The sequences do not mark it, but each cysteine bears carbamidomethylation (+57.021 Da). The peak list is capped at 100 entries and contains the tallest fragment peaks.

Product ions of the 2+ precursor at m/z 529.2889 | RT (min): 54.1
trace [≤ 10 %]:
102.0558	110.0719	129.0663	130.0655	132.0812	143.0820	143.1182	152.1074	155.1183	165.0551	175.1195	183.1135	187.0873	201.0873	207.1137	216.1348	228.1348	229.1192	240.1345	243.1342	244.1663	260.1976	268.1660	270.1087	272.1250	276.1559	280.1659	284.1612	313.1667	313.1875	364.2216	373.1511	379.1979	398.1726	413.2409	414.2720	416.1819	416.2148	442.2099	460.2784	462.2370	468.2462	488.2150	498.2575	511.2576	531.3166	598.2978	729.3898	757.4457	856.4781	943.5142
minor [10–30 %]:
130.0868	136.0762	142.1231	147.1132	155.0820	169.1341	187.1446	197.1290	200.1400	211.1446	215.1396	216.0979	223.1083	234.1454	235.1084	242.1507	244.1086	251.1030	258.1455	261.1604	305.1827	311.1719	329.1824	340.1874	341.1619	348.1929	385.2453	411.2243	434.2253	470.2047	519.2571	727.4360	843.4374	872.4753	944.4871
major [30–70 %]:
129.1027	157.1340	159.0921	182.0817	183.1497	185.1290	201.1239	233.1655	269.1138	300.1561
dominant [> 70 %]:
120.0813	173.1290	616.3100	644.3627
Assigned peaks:
147.1132: y1 +K
276.1559: y2 +E
462.2370: y3 +W
519.2571: y4 +G
616.3100: y5 +P
729.3898: y6 +I
843.4374: y7 +N
944.4871: y8 +T
215.1396: b2 +IT
329.1824: b3 +N
129.1027: y1-18
130.0868: y1-17
258.1455: y2-18
598.2978: y5-18
197.1290: b2-18
311.1719: b3-18
187.1446: a2
268.1660: int(IPG)
341.1619: int(PGW)
373.1511: int(GWE)
470.2047: int(PGWE)
102.0558: imm E
159.0921: imm W
Putative peptide: ITNIPGWEK 0.99
Mods: none; Share of listed intensity explained: 29%; Bonds covered: 8 of 8; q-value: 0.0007; Observed mass: 1056.563 Da; Residues whose order the peaks leave open: none
Another precursor seems to contribute: LADIPIEASK/2 at m/z 528.80, with b2 185.1290, y2 234.1454, b3 300.1561, y3 305.1827, b4 413.2409, y4 434.2253, y6 644.3627, y7 757.4457, y8 872.4753, y9 943.5142

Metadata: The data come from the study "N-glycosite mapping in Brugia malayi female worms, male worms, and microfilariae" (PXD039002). Species of origin: Brugia malayi. Sample details: material: microfilariae; time: microfilariae; treatment: PNGase F deglycosylation in 18O water; extract: total tryptic peptides (no enrichment). Proteins were cut into peptides with trypsin. The measurements used Q Exactive as the mass spectrometer and HCD for fragmentation.